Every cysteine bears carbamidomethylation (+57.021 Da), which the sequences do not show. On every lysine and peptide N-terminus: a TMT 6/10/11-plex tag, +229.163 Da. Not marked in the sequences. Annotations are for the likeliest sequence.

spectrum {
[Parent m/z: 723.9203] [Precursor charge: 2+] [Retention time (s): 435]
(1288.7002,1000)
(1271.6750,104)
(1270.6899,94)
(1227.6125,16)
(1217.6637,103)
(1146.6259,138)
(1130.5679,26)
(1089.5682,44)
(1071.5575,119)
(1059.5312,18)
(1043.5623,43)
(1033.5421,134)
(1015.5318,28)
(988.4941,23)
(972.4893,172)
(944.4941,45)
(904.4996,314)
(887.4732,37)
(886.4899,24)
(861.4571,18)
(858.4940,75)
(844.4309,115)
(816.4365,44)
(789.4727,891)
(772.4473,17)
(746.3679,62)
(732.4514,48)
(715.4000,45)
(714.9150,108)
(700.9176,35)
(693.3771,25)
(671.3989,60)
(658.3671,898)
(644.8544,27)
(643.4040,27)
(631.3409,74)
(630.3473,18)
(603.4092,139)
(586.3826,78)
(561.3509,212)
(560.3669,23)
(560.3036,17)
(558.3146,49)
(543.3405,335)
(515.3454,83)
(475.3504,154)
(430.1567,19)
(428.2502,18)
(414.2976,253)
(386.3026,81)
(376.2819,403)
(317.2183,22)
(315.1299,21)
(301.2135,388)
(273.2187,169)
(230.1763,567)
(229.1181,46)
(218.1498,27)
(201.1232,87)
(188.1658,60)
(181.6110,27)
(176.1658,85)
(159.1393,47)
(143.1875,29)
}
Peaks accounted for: 376.2819 [y1] | 475.3504 [y2] | 603.4092 [y3] | 732.4514 [y4] | 789.4727 [y5] | 904.4996 [y6] | 1033.5421 [y7] | 1146.6259 [y8] | 301.2135 [b1] | 414.2976 [b2] | 543.3405 [b3] | 658.3671 [b4] | 844.4309 [b6] | 972.4893 [b7] | 1071.5575 [b8] | 586.3826 [y3-NH3] | 772.4473 [y5-NH3] | 886.4899 [y6-H2O] | 887.4732 [y6-NH3] | 1015.5318 [y7-H2O] | 273.2187 [a1] | 386.3026 [a2] | 515.3454 [a3] | 816.4365 [a6] | 944.4941 [a7] | 1043.5623 [a8] | 714.9150 [precursor-H2O 2+] | 715.4000 [precursor-NH3 2+] | 315.1299 [int. GEQ] | 430.1567 [int. N[+0.9840]GEQ]
Candidates:
1) ALEN[+0.9840]GEQVK	near certain
Formula: C57[13C]8H109N13[15N]2O21 | Monoisotopic mass: 1445.8132 Da | Intensity explained: 63% | Bonds covered: 8 of 8 | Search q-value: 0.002 | Measured neutral mass: 1445.826 Da | Residues the ladder does not order: none

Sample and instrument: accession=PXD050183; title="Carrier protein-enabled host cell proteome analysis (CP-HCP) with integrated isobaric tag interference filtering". The sample under study is from Escherichia coli. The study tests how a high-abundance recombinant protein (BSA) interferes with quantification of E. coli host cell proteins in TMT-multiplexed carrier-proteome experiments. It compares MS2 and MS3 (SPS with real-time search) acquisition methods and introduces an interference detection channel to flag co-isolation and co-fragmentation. The sample: strain: DH5-alpha; material: cell lysate digest; medium: LB broth. Proteins were digested with trypsin. The measurements used Orbitrap Fusion as the mass spectrometer and HCD for fragmentation.